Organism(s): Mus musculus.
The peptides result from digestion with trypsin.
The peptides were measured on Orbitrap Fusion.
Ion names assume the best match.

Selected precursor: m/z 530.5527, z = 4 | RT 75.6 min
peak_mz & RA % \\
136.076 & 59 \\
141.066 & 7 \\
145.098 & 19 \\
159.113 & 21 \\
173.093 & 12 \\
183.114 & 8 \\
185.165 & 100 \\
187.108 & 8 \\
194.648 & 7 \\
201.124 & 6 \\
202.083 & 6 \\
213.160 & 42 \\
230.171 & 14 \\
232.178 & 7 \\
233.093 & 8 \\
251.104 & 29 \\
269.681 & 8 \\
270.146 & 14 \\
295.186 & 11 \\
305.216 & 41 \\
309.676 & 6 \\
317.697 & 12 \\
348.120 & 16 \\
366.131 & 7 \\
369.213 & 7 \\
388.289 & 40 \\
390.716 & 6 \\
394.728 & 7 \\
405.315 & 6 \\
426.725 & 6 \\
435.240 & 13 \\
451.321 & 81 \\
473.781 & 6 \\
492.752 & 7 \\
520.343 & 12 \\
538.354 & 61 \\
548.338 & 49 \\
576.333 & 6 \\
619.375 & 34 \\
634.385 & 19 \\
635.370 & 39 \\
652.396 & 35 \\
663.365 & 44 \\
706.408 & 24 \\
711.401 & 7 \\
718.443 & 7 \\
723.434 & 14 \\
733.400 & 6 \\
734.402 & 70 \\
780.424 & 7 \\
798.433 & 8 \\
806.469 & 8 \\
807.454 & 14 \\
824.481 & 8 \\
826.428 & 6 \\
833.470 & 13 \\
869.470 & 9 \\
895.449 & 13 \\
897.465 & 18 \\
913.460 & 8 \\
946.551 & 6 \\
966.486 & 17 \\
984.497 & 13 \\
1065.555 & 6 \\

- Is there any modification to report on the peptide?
  Yes, namely a TMTpro tag on K5 and a TMTpro tag on K14.

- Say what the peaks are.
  {"y1 +K(tmtpro)": 451.32, "y2 +S": 538.35, "y2^2": 269.68, "y3 +N": 652.40, "y4 +A": 723.43, "y5 +T": 824.48, "b2 +IV": 213.16, "b6": 946.55, "b6^2": 473.78, "b11^2": 734.40, "y2-H2O": 520.34, "y3-H2O": 634.39, "y3-NH3": 635.37, "y3-H2O^2": 317.70, "y4-NH3": 706.41, "y5-H2O": 806.47, "y5-NH3": 807.45, "b13-NH3^2": 826.43, "a2": 185.17, "internal TA-CO": 145.10, "internal SV-CO": 159.11, "internal TA": 173.09, "internal VT-H2O": 183.11, "internal SV": 187.11, "internal VT": 201.12, "internal NS": 202.08, "internal YS-H2O": 233.09, "internal YS": 251.10, "internal DYS-H2O": 348.12, "internal DYS": 366.13, "internal DK(tmtpro)": 548.34, "internal ADK(tmtpro)": 619.38, "internal DK(tmtpro)D": 663.37, "internal K(tmtpro)DY": 711.40, "internal VADK(tmtpro)": 718.44, "internal K(tmtpro)DYS": 798.43, "Imm-Y": 136.08, "cleaved tag": 305.22}

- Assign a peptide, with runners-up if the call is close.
  IVADK(tmtpro)DYSVTANSK(tmtpro), 99%

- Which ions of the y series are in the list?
  y1, y2, y3, y4 and y5.

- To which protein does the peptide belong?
  L-lactate dehydrogenase B chain (Ldhb, P16125), residues 78 to 91.

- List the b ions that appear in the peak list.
  b2, b6 and b11.

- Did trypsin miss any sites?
  1, located after K5.